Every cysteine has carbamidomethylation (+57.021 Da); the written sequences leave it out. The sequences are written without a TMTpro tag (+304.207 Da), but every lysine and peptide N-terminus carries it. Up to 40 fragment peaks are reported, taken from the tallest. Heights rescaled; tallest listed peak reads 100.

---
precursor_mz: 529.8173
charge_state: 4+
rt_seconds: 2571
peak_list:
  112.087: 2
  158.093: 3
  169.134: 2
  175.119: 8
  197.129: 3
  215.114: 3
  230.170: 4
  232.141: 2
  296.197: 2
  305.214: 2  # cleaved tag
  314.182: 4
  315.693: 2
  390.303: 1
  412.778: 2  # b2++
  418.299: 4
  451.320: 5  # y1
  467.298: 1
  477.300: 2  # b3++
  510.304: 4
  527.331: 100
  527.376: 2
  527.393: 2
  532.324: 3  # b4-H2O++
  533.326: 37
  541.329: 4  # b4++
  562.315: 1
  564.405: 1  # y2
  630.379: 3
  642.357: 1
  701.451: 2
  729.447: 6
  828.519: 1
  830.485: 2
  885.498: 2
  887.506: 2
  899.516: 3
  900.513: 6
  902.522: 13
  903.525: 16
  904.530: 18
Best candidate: SKEQINEDIK 0.90
Mods: only the fixed ones
Elemental formula: C74[13C]21H161N17[15N]6O29
Calculated monoisotopic mass: 2115.2357 Da
Precursor mass error: +2.1 ppm
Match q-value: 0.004

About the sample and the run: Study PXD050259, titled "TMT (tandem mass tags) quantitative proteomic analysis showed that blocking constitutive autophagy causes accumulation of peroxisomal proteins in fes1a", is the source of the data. The sample material stems from Arabidopsis thaliana. Sample conditions: material: seedlings; medium: MS solid medium. The digestion used trypsin. Which instrument and fragmentation? Q Exactive HF and HCD.